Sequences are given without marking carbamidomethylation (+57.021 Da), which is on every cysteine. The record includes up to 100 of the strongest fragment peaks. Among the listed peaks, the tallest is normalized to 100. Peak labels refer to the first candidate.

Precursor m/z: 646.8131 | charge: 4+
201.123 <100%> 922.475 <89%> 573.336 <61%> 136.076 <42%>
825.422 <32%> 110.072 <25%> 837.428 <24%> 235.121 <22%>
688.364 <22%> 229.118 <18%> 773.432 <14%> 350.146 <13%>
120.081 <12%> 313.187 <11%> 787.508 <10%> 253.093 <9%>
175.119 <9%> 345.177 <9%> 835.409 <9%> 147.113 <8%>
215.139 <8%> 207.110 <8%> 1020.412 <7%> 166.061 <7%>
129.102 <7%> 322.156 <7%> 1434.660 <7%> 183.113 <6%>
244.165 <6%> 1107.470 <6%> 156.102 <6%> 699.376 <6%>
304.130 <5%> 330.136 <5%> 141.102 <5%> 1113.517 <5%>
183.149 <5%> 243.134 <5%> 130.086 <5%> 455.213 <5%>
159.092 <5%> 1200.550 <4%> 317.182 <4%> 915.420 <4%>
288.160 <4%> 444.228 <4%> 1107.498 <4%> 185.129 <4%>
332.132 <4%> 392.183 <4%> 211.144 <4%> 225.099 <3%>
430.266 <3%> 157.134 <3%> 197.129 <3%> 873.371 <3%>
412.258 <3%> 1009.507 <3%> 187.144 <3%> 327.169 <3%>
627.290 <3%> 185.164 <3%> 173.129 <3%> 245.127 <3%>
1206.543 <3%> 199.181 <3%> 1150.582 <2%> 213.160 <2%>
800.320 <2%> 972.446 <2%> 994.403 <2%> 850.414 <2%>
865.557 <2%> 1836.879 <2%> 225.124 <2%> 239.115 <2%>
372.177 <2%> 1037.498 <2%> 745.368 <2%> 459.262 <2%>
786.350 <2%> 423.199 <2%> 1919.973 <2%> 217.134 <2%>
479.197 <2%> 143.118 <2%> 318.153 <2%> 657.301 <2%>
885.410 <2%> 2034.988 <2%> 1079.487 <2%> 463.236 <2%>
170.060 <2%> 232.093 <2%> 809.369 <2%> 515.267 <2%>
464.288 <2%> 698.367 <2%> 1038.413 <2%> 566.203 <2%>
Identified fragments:
110.072 → immonium H
120.081 → immonium F
136.076 → immonium Y
175.119 → y1
185.164 → int VL-CO
187.144 → int TL-CO
197.129 → int TL-H2O
201.123 → a2
213.160 → int VL
215.139 → int TL
225.099 → int HS
229.118 → b2
235.121 → int PH
239.115 → int TH
245.127 → y2-NH3
253.093 → int HD
350.146 → int DPH
392.183 → b3
423.199 → int SPTH
459.262 → y4-NH3
573.336 → y5
657.301 → int PTHSSF
688.364 → y6
825.422 → y7
850.414 → y15++
885.410 → b8
922.475 → y8
972.446 → b9
1037.498 → y9
1150.582 → y10
1206.543 → b11
1434.660 → b13
1836.879 → y16
2034.988 → y18
Assignment: DIYASPTHSSFEVLDPHDPTLSR (prob. 0.99)
Modified residues: none; Calculated mass: 2583.2241 Da; Mass error: -0.3 ppm; Precursor neutral mass: 2583.223 Da

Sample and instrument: Species in the dataset: Spodoptera frugiperda and Trichoplusia ni. Sample conditions: strain: Sf21; material: cells; extract: tryptic peptides, high pH reversed-phase prefractionated; method: MaxQuant Andromeda peak list, HCD FTMS. Enzyme used for proteolysis: trypsin. The peak lists were processed by MaxQuant, which moves fragments of known charge to their 1+ m/z.